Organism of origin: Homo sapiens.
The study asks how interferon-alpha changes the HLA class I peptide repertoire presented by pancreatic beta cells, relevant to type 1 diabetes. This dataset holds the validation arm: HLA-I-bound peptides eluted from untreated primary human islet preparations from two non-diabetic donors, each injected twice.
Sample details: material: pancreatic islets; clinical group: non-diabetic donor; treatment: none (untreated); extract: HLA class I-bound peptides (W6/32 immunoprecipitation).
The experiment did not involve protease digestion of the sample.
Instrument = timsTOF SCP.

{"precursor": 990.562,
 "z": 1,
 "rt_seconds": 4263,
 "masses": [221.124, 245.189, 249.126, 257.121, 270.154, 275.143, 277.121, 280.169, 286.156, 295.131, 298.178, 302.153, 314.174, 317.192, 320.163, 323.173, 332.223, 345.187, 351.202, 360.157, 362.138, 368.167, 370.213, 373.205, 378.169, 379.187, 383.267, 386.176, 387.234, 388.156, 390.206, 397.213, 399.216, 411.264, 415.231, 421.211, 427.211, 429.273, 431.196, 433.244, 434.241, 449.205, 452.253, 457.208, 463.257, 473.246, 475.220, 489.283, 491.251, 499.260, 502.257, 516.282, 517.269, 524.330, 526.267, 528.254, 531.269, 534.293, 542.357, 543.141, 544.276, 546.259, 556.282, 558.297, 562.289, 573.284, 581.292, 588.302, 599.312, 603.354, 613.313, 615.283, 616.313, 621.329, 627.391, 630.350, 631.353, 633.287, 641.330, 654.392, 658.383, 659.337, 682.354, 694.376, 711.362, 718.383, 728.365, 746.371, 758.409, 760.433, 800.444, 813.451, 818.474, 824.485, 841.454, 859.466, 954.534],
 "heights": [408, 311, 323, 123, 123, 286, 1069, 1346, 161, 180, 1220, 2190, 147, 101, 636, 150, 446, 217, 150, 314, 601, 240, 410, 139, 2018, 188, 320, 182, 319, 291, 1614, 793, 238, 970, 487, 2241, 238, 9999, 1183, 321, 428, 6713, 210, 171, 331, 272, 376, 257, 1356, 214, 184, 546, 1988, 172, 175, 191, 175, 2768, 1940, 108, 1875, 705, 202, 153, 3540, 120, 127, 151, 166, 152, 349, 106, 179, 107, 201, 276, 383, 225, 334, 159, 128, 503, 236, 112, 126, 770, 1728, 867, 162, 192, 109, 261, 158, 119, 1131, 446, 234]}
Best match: ATFELPSLL
Confidence: confident, 99%
Bond coverage: 7 of 8; Protein match: Rab11 family-interacting protein 1 (RAB11FIP1, Q6WKZ4); Species: Homo sapiens; Precursor neutral mass: 989.555 Da
Peak identities:
245.189	y2
249.126	int TF
277.121	int FE
280.169	int LPS-H2O
298.178	int LPS
320.163	b3
332.223	y3
360.157	int TFE-H2O
378.169	int TFE
390.206	int FEL
411.264	y4-H2O
421.211	a4
429.273	y4
431.196	b4-H2O
449.205	b4
491.251	int TFEL
534.293	a5
542.357	y5
544.276	b5-H2O
562.289	b5
631.353	a6
641.330	b6-H2O
659.337	b6
718.383	a7
728.365	b7-H2O
746.371	b7
800.444	y7-H2O
818.474	y7
841.454	b8-H2O
859.466	b8